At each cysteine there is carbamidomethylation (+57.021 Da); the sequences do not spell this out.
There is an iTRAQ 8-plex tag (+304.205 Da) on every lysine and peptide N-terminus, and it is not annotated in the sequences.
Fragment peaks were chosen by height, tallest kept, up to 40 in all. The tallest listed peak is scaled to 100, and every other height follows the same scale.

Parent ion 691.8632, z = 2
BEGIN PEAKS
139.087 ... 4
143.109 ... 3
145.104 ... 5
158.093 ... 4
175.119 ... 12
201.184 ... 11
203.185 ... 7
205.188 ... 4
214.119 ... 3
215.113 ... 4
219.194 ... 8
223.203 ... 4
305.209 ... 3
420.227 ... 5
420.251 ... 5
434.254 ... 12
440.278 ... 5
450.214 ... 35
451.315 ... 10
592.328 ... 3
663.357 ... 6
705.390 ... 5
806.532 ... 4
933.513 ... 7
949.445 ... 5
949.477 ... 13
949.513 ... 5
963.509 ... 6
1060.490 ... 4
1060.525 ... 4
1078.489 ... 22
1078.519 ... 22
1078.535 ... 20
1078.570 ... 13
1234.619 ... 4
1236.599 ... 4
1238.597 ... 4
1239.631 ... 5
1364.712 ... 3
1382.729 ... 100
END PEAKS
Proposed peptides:
* EGTLLDSMGR - probable, 90%
Formula: C50[13C]7H99N16[15N]O20S
Monoisotopic mass: 1381.7178 Da
Error: -4.3 ppm
Cleavages seen: 4 of 9
Organism: Felis catus
Residues the ladder does not order: G2-T3, L4-D6, S7-G9
Marked peaks: 158.093 y1-NH3 | 175.119 y1 | 215.113 y2-NH3 | 434.254 b1 | 450.214 y4 | 592.328 b3 | 933.513 b6 | 949.477 y9 | 1382.729 precursor

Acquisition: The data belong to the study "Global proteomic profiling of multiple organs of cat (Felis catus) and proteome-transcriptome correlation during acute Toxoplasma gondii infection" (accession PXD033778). The origin of the sample is Felis catus. Sample details: time: 7 days post-infection. The peptides result from digestion with trypsin. Acquisition was done on TripleTOF 5600.